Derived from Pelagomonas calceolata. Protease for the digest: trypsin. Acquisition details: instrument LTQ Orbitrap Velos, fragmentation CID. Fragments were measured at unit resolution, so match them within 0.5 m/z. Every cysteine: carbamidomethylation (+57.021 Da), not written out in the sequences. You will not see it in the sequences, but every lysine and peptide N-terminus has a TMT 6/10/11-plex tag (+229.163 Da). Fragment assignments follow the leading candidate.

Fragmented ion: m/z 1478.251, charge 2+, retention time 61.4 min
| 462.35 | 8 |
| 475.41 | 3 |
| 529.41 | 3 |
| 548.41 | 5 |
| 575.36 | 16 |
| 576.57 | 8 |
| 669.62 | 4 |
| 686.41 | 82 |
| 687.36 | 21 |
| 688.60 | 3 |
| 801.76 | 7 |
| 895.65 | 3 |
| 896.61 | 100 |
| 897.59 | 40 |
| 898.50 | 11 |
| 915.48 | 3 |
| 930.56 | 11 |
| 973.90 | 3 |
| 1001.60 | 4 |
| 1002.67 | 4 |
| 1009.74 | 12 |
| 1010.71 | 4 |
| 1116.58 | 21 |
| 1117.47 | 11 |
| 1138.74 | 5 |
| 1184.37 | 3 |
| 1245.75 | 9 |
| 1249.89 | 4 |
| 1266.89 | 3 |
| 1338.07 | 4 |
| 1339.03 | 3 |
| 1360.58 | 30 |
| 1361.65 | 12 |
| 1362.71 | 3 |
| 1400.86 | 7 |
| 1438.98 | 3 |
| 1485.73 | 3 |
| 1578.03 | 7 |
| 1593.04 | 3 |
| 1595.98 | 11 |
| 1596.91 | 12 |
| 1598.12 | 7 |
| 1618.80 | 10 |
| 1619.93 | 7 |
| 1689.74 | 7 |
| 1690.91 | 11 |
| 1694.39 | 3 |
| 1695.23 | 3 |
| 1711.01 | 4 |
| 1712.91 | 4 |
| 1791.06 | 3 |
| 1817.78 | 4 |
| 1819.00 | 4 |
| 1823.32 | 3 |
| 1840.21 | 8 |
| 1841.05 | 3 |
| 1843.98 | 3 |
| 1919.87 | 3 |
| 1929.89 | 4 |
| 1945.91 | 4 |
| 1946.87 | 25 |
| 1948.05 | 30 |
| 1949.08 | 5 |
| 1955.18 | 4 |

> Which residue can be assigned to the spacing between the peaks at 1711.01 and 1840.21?
The distance between the peaks is 129.20, which fits the residue mass of glutamate (E), 129.04.

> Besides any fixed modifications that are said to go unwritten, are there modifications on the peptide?
Negative.

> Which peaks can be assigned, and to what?
* 462.35 = b2
* 475.41 = y2
* 575.36 = b3
* 686.41 = y4
* 687.36 = y4 isotope
* 896.61 = y6
* 897.59 = y6 isotope
* 930.56 = b6
* 1001.60 = b7
* 1009.74 = y7
* 1010.71 = y7 isotope
* 1116.58 = b8
* 1117.47 = b8 isotope
* 1138.74 = y8
* 1245.75 = b9
* 1249.89 = y9-NH3
* 1266.89 = y9
* 1338.07 = y10
* 1339.03 = y10 isotope
* 1360.58 = b10
* 1361.65 = b10 isotope
* 1578.03 = y12-H2O
* 1595.98 = y12
* 1596.91 = y12 isotope
* 1618.80 = b12
* 1619.93 = b12 isotope
* 1689.74 = b13
* 1711.01 = y13
* 1817.78 = b14
* 1840.21 = y14
* 1841.05 = y14 isotope
* 1929.89 = b15-NH3
* 1946.87 = b15
* 1948.05 = b15 isotope
* 1955.18 = y15

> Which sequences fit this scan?
TMIPEEADEDEEAQEIPLPNVK - very strong

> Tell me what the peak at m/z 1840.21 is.
At m/z 1840.21 the ion is y14, which denotes the last 14 residues (EDEEAQEIPLPNVK), charge 1+.

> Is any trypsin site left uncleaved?
No, none.

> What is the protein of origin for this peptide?
Ubiquitin-like domain-containing protein (PECAL_2P04280, A0A8J2S9E5), residues 92 to 113.

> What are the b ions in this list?
b2, b3, b6, b7, b8, b9, b10, b12, b13, b14 and b15.